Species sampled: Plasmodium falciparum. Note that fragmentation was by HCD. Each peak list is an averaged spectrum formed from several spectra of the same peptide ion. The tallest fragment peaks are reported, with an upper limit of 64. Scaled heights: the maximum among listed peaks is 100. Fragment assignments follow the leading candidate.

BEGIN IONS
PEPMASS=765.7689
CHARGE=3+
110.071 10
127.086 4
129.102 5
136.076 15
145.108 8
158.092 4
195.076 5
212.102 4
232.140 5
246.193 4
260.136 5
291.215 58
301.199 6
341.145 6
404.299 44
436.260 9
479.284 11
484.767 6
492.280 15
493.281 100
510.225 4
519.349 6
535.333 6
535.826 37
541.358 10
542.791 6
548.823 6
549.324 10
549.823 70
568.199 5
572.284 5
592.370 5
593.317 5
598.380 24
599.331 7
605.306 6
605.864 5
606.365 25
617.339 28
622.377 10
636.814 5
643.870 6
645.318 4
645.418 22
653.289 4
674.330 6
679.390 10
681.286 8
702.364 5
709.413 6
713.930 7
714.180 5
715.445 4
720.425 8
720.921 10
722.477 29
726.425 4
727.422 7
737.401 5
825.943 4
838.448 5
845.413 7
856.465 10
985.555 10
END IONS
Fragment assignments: 291.215 [y1], 404.299 [y2], 541.358 [y3], 598.380 [y4], 727.422 [y5], 856.465 [y6], 542.791 [y8^2], 599.331 [y9^2], 825.943 [y13^2], 679.390 [y15^3], 260.136 [b1], 645.418 [b3], 436.260 [b5^2], 985.555 [b6], 493.281 [b6^2], 549.823 [b7^2], 606.365 [b8^2], 720.425 [b10^2], 709.413 [y5-H2O], 838.448 [y6-H2O], 484.767 [b6-NH3^2], 232.140 [a1], 341.145 [internal-PEN], 110.071 [immonium H], 145.108 [tag ion], 720.921 [b10^2 iso1]
Candidate: (itraq4)-DLK(itraq4)PENILLDEEGHIK(itraq4)
Match confidence: firm, 99%
Chemical formula: C94[13C]9H171N24[15N]3O31 | Calculated mass: 2294.2847 Da | Bond coverage: 12 of 15 | Order not fixed by the main ion series: L2-K3, P4-E5, L9-D10